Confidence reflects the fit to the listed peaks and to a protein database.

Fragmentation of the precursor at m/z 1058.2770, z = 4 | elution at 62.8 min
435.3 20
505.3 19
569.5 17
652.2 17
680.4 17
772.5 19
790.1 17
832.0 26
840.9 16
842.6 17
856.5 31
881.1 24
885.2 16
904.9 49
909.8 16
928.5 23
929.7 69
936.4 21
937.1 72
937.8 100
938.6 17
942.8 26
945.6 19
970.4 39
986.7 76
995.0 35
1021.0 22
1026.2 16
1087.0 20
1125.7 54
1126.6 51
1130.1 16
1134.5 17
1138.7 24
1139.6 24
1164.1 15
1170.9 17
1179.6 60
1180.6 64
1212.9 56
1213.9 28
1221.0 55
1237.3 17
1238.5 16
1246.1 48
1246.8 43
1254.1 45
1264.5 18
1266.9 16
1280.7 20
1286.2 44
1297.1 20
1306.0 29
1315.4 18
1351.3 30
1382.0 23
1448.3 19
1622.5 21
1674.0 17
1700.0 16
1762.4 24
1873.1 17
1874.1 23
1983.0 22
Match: C[+57.0215]SQPVSILSPNSLKEVDTSSEVPITTM[+15.9949]TSPVSSHITATGR
ID confidence: 0.90
Formula: C177H297N49O66S2 | Monoisotopic mass: 4229.0832 Da | Error: -1.0 ppm | Intensity explained: 36% | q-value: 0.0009 | Order taken from the database: C1-Q3, P4-I7, L8-S9, P10-V16, D17-E21, P23-I24, T25-T28, P30-V31, S33-I35, T36-R40
Fragment assignments: 505.3: y5 | 772.5: b7 | 832.0: y16 2+ | 842.6: y8 | 929.7: y9 | 937.1: y18 2+ | 986.7: y19 2+ | 1087.0: y31 3+ | 1125.7: y11 | 1130.1: b21 2+ | 1170.9: b22-H2O 2+ | 1179.6: b22 2+ | 1212.9: y12 | 1213.9: y12 isotope | 1246.1: y24 2+ | 1286.2: y37 3+ | 1873.1: y18 | 1874.1: y18 isotope

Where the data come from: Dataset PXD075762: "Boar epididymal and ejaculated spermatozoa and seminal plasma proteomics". The sample material stems from Sus scrofa domesticus. Experimental condition: strain: Pietrain; material: epididymal spermatozoa; health: mature fertile; fraction: gel band 14; extract: SDS extraction, SDS-PAGE in-gel tryptic digest. Digestion protease: trypsin. MS instrument: LTQ Orbitrap Velos | fragmentation: CID. Low-resolution MS/MS; allow 0.5 m/z on fragment masses.